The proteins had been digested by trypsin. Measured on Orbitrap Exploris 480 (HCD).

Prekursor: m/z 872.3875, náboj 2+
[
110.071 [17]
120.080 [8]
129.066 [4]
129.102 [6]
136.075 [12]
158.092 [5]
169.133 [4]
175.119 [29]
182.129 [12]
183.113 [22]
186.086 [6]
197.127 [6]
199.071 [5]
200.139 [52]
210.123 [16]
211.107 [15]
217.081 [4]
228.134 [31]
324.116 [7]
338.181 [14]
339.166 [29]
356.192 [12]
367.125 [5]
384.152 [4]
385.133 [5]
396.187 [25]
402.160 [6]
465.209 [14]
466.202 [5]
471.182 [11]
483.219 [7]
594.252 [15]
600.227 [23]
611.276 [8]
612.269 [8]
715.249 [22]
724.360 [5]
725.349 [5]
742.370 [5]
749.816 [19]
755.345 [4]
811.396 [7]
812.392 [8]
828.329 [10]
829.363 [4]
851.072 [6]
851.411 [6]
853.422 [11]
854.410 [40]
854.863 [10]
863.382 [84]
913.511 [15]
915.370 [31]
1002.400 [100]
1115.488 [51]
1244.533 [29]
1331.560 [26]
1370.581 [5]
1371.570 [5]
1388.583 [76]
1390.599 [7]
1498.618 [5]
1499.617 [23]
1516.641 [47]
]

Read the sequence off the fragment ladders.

The precursor at m/z 872.3875, charge 2+, has a neutral mass of 1742.760 Da.

y-ion ladder, read starting at the C-terminus, from H2O plus a proton (19.018):
y1 175.119: +156.101 = R
y2 324.116: +148.997 = C(+45.99)
y3 471.182: +147.066 = F
y4 600.227: +129.045 = E
y5 715.249: +115.022 = D
y6 828.329: +113.080 = L/I
y7 915.370: +87.041 = S
y8 1002.400: +87.030 = S
y9 1115.488: +113.088 = L/I
y10 1244.533: +129.045 = E
y11 1331.560: +87.027 = S
y12 1388.583: +57.023 = G
y13 1516.641: +128.058 = Q
From the end of the y ladder to the whole peptide (MH+): 227.13 = a gap that could be A + R, or L/I + N, or Q + V

Series: b; read from: N-terminus; start: a proton (1.007):
b2 228.134: +227.127 = a gap that could be A + R, or L/I + N, or Q + V
b3 356.192: +128.058 = Q
b? 742.370: +386.178 = residues left unassigned

Sequence with mass gaps: [227.127]QGSELSSLDEFC[Methylthio]R. L is written for L/I.

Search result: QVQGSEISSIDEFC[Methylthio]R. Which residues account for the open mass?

227.127: QV, 227.127 by calculation
Whole peptide: calculated 1742.760 Da, measured 1742.760.

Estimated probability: 99%
Peak identities: F immonium 120.080, y1-NH3 158.092, y1 175.119, internal QG 186.086, internal SE-H2O 199.071, a2 200.139, b2-H2O 210.123, b2-NH3 211.107, internal SE 217.081, b2 228.134, y2 324.116, b3-H2O 338.181, b3-NH3 339.166, b3 356.192, b4-NH3 396.187, internal QGSE 402.160, y3 471.182, b5-NH3 483.219, y4 600.227, b6-H2O 611.276, b6-NH3 612.269, y5 715.249, b7-H2O 724.360, b7-NH3 725.349, b7 742.370, y13-H2O(2+) 749.816, b8-H2O 811.396, y6 828.329, prec-H2O(2+) 863.382, y7 915.370, y8 1002.400, y9 1115.488, y10 1244.533, y11 1331.560, y12-H2O 1370.581, y12 1388.583, y13-H2O 1498.618, y13-NH3 1499.617, y13 1516.641